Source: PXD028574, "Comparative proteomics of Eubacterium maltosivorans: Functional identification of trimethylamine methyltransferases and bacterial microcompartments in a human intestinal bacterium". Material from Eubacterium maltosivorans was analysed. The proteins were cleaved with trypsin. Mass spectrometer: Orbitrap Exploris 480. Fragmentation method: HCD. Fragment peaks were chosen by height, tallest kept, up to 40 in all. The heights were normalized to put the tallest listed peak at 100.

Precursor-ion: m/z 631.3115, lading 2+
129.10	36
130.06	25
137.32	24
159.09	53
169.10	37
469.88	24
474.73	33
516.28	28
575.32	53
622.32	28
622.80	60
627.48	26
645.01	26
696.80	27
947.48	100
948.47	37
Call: WQDEKLEASR 60%
Observed mass: 1260.608 Da
Assignments: y5 = 575.32, y8 = 947.48, p-NH3++ = 622.80, immonium W = 159.09